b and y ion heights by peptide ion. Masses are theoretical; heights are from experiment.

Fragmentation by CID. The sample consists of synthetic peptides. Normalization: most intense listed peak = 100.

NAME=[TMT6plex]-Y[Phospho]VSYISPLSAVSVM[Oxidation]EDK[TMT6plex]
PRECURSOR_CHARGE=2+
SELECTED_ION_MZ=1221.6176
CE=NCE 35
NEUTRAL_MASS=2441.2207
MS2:
376.28;29(y1) 473.20;18(b1) 491.30;8(y2) 572.27;13(b2) 605.81;1(y9++) 620.35;10(y3) 659.30;5(b3) 662.35;4(y10++) 767.38;19(y4) 822.36;20(b4)
866.45;7(y5) 892.47;1(y14++) 935.45;100(b5) 935.99;32(y15++) 953.48;57(y6) 985.52;2(y16++) 1022.48;11(b6) 1052.55;19(y7) 1119.53;4(b7) 1123.59;29(y8)
1210.62;8(y9) 1232.62;20(b8) 1319.65;4(b9) 1323.70;5(y10) 1390.69;3(b10) 1420.76;55(y11) 1489.75;58(b11) 1507.79;63(y12) 1576.79;2(b12) 1620.87;12(y13)
1675.85;4(b13) 1783.93;6(y14) 1822.89;2(b14) 1870.97;9(y15) 1951.93;6(b15) 1970.04;9(y16)

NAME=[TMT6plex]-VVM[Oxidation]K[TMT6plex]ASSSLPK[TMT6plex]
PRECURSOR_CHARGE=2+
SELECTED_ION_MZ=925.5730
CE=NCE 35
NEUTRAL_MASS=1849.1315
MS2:
329.24;4(b1) 376.28;21(y1) 428.31;8(b2) 473.33;100(y2) 575.34;2(b3) 586.41;11(y3) 589.35;3(b7++) 632.87;6(b8++) 638.41;3(y8++) 673.44;11(y4)
689.41;7(b9++) 711.92;8(y9++) 737.94;9(b10++) 760.48;18(y5) 761.46;17(y10++) 847.51;61(y6) 918.55;10(y7) 932.60;2(b4) 1003.64;6(b5) 1090.67;7(b6)
1177.70;12(b7) 1264.73;11(b8) 1275.80;8(y8) 1377.82;45(b9) 1422.84;4(y9) 1474.87;6(b10) 1521.91;5(y10)

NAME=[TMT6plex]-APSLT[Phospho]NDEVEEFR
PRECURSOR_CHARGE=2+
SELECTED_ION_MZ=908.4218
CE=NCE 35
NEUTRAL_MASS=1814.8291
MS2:
301.21;43(b1) 322.19;33(y2) 398.26;4(b2) 404.70;3(y6++) 451.23;20(y3) 462.21;4(y7++) 485.29;8(b3) 519.23;5(y8++) 580.27;23(y4) 598.38;17(b4)
609.74;6(y9++) 666.28;8(y10++) 679.34;39(y5) 709.80;37(y11++) 758.32;31(y12++) 779.39;14(b5) 808.38;94(y6) 893.43;57(b6) 923.41;27(y7) 1008.46;41(b7)
1037.45;100(y8) 1137.50;21(b8) 1218.47;11(y9) 1236.57;17(b9) 1331.55;3(y10) 1365.61;13(b10) 1418.58;49(y11) 1494.66;22(b11) 1515.64;48(y12) 1641.72;20(b12)

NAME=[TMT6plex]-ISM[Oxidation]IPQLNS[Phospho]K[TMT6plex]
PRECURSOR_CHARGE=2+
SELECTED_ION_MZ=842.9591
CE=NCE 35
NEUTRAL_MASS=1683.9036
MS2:
343.25;23(b1) 376.28;57(y1) 430.29;9(b2) 498.26;5(y6++) 543.27;5(y2) 554.80;3(y7++) 577.32;30(b3) 628.32;2(y8++) 657.32;7(y3) 671.84;5(y9++)
690.41;100(b4) 770.40;46(y4) 787.46;12(b5) 898.46;25(y5) 915.52;19(b6) 995.51;85(y6) 1028.60;22(b7) 1108.60;8(y7) 1142.64;12(b8) 1255.63;3(y8)
1309.64;2(b9) 1342.66;13(y9)

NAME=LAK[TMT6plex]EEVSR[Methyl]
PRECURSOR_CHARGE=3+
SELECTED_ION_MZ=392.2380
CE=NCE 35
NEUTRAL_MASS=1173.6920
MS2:
185.13;17(b2) 189.13;5(y1) 271.70;25(b3++) 276.17;20(y2) 317.16;2(y5++) 336.22;25(b4++) 375.24;62(y3) 400.74;7(b5++) 450.27;8(b6++) 493.79;1(b7++)
495.79;100(y6++) 504.28;27(y4) 531.31;35(y7++) 542.39;10(b3) 633.32;12(y5) 671.43;2(b4)

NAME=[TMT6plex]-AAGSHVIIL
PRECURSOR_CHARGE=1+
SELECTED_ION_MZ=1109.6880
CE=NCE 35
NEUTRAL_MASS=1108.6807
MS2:
372.24;1(b2) 429.27;2(b3) 516.30;6(b4) 653.36;32(b5) 752.43;60(b6) 809.49;3(y8) 865.51;86(b7) 978.59;100(b8)

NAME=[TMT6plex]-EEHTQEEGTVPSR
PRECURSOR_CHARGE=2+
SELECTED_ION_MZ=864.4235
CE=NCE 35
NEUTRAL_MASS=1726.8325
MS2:
359.20;77(y3) 458.27;12(y4) 488.26;60(b2) 492.24;9(b6++) 556.76;12(b7++) 559.32;5(y5) 585.27;7(b8++) 616.34;100(y6) 620.80;4(y11++) 625.31;39(b3)
635.79;4(b9++) 685.33;4(b10++) 726.36;17(b4) 745.38;65(y7) 777.37;5(b12++) 854.42;11(b5) 874.43;16(y8) 983.46;49(b6) 1002.49;27(y9) 1103.53;56(y10)
1112.51;64(b7) 1169.53;7(b8) 1240.59;70(y11) 1270.57;15(b9) 1369.64;65(b10) 1553.73;11(b12)

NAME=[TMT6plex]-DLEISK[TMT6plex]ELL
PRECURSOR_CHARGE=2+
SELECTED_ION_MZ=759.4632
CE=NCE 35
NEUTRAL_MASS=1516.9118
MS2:
345.20;19(b1) 458.28;9(b2) 572.85;20(b6++) 587.32;33(b3) 637.37;100(b7++) 693.92;63(b8++) 700.41;13(b4) 731.49;29(y4) 787.44;6(b5) 818.52;20(y5)
931.60;21(y6) 1060.65;12(y7) 1144.70;1(b6) 1173.73;14(y8)

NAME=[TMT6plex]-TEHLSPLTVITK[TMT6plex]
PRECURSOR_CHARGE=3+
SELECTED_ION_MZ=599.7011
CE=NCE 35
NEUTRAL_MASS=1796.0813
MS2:
295.71;2(y3++) 299.16;2(b3++) 331.22;1(b1) 355.71;4(b4++) 376.28;51(y1) 399.22;19(b5++) 447.75;10(b6++) 460.26;4(b2) 477.32;100(y2) 500.83;38(y7++)
504.29;40(b7++) 544.35;4(y8++) 554.81;39(b8++) 604.35;18(b9++) 660.89;96(b10++) 669.42;4(y10++) 689.48;30(y4) 710.40;15(b4) 711.41;44(b11++) 790.52;20(y5)
797.44;45(b5) 903.61;2(y6) 1000.66;5(y7) 1007.57;1(b7) 1087.69;1(y8)

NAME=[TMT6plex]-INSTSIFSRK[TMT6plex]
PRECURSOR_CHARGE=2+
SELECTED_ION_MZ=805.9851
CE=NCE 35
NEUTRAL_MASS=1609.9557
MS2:
343.25;44(b1) 376.28;92(y1) 457.30;30(b2) 483.80;7(y6++) 532.38;15(y2) 534.32;5(y7++) 544.33;23(b3) 577.84;11(y8++) 618.35;52(b9++) 619.41;31(y3)
634.86;23(y9++) 645.38;30(b4) 732.41;31(b5) 766.48;69(y4) 845.49;36(b6) 879.56;25(y5) 966.59;36(y6) 992.56;23(b7) 1067.64;30(y7) 1079.59;13(b8)
1154.67;33(y8) 1235.69;71(b9) 1268.72;100(y9)

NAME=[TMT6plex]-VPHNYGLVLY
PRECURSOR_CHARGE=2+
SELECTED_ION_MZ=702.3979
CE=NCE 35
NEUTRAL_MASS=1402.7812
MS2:
295.17;2(y2) 329.24;2(b1) 449.24;22(b6++) 505.78;63(b7++) 555.32;100(b8++) 563.35;3(b3) 611.86;63(b9++) 677.39;2(b4) 840.46;3(b5) 841.45;2(y7)
897.48;1(b6) 1010.56;5(b7) 1075.56;2(y9) 1109.63;4(b8)

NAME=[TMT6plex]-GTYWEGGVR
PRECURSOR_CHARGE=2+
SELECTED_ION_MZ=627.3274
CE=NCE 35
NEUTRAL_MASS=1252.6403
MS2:
175.12;1(y1) 259.14;2(y5++) 274.19;1(y2) 287.19;7(b1) 331.21;2(y3) 352.18;1(y6++) 388.24;85(b2) 433.71;3(y7++) 484.24;1(y8++) 517.27;8(y5)
551.30;28(b3) 703.35;15(y6) 737.38;35(b4) 866.42;100(b5) 923.45;14(b6) 967.46;17(y8) 980.47;48(b7) 1079.54;33(b8)